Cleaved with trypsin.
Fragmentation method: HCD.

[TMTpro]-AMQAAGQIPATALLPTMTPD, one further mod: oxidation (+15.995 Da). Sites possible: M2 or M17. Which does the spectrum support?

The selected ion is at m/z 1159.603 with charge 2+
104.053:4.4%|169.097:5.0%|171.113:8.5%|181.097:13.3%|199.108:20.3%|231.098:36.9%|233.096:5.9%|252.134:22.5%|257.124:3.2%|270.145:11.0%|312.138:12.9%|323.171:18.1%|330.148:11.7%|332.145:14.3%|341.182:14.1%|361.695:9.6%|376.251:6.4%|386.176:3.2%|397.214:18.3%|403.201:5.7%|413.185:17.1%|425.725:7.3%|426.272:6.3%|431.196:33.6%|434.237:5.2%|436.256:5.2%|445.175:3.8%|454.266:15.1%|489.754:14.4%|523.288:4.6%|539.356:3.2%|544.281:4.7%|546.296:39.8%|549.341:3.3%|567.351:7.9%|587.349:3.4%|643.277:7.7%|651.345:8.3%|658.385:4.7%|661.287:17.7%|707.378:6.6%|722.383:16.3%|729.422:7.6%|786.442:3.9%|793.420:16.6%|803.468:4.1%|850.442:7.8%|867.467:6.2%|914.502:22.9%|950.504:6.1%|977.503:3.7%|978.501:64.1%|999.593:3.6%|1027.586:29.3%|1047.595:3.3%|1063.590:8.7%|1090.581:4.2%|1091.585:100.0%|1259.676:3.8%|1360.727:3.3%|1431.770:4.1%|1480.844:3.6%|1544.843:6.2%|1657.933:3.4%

The site that agrees with y6+ at 661.287, b7+ at 978.501 and b8+ at 1091.585 is M2 and not M17. Assigned site M2: [TMTpro]-AM[Oxidation]QAAGQIPATALLPTMTPD.

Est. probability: 99%
Annotated peaks: 1091.585 = b8+; 978.501 = b7+; 231.098 = y2+; 431.196 = internal-PTMT; 1027.586 = b8-CH4SO+; 914.502 = b7-CH4SO+; 252.134 = internal-PAT-H2O; 199.108 = internal-PT; 661.287 = y6+; 793.420 = b5+; 722.383 = b4+; 454.266 = internal-PATAL; 332.145 = y3+; 341.182 = internal-PATA; 181.097 = internal-PT-H2O; 312.138 = internal-PTM-H2O; 330.148 = internal-PTM; 270.145 = internal-PAT; 1063.590 = a8+; 171.113 = internal-PT-CO; 651.345 = b3+; 567.351 = internal-PATALL; 850.442 = b6+; 643.277 = y6-H2O+; 729.422 = b5-CH4SO+; 376.251 = b1+; 1544.843 = b13+; 950.504 = a7+; 233.096 = internal-TM; 169.097 = internal-PA; 658.385 = b4-CH4SO+; 523.288 = b2+; 104.053 = imm(M); 1431.770 = b12+; 786.442 = b6-CH4SO+; 445.175 = y4-H2O+; 1259.676 = b10+; 1480.844 = b13-CH4SO+; 1657.933 = b14+; 587.349 = b3-CH4SO+; 1360.727 = b11+; 257.124 = internal-AGQ